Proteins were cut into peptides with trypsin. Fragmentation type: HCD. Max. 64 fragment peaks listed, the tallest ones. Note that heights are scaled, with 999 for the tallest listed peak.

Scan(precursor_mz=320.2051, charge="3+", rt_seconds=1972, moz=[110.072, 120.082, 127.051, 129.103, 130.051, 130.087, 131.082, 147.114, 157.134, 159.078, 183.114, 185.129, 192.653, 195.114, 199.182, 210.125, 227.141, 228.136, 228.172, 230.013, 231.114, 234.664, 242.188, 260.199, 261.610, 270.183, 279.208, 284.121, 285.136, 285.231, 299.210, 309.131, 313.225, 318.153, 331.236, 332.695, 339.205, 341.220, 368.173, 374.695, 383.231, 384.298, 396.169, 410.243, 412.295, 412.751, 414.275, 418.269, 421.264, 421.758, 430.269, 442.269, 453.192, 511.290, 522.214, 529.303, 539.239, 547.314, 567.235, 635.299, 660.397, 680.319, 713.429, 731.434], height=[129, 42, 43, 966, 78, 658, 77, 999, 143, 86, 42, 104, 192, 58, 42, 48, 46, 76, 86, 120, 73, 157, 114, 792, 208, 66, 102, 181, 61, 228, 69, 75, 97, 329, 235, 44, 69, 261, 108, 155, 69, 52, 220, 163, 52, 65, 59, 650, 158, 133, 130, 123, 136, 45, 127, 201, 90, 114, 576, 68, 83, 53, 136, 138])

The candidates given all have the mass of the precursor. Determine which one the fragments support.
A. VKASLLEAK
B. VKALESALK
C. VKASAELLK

Choice B, VKALESALK.

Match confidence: confident
Interpreted peaks: 147.114: y1, 260.199: y2, 331.236: y3, 418.269: y4, 547.314: y5, 660.397: y6, 731.434: y7, 430.269: y8++, 228.172: b2, 299.210: b3, 412.295: b4, 129.103: y1-H2O, 130.087: y1-NH3, 242.188: y2-H2O, 313.225: y3-H2O, 529.303: y5-H2O, 713.429: y7-H2O, 421.264: y8-H2O++, 421.758: y8-NH3++, 384.298: a4, 131.082: SA-CO internal, 157.134: AL-CO internal, 159.078: SA internal, 185.129: AL internal, 442.269: KALE internal